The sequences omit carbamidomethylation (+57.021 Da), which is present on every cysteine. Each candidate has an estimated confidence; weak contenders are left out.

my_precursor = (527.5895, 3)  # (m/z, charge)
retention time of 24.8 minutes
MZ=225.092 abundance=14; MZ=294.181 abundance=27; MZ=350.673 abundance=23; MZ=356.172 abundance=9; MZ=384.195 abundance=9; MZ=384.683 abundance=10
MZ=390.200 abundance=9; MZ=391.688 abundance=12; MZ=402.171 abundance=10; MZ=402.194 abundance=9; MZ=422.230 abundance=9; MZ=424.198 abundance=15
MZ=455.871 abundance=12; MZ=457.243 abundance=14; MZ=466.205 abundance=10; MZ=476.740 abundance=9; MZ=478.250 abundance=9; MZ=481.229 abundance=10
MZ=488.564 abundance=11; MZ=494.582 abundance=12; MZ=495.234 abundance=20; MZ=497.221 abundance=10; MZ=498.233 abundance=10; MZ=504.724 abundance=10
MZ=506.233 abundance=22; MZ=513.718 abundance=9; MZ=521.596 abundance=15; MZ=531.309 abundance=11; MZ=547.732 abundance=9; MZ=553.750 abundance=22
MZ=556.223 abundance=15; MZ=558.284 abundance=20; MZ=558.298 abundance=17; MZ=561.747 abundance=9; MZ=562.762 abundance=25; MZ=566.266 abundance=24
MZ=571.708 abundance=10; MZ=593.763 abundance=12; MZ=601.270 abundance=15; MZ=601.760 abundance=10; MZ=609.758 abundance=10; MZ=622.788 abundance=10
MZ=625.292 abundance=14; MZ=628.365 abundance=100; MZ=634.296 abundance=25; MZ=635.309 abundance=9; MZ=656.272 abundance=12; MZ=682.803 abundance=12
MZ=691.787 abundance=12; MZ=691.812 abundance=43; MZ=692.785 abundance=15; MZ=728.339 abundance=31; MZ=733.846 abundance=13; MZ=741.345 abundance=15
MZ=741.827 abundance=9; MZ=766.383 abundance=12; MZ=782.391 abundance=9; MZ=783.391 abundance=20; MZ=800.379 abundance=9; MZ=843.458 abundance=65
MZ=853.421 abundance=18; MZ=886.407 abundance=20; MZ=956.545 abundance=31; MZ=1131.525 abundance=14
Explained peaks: {"294.181": "y2 +FK", "457.243": "y3 +Y", "558.298": "y4 +T", "782.391": "y6 +SH", "391.688": "y6++", "853.421": "y7 +A", "634.296": "y10++ +HNY", "691.812": "y11++ +D", "741.345": "y12++ +V", "728.339": "b6", "886.407": "b8 +AS", "562.762": "b10++ +HT", "625.292": "y10-H2O++", "682.803": "y11-H2O++", "553.750": "b10-H2O++", "466.205": "int VDHN"}
Shortlist:
* VVDHNYASHTYFK	0.99
Mods: none; Calculated monoisotopic mass: 1579.7419 Da; Intensity explained: 30%; Bonds covered: 9 of 12; Organism: Candidatus Lokiarchaeum; Neutral mass: 1579.747 Da

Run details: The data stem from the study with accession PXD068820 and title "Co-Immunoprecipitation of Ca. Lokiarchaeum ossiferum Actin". The specimen is from Candidatus Lokiarchaeum ossiferum. Proteolytic enzyme: trypsin. MS instrument: timsTOF HT.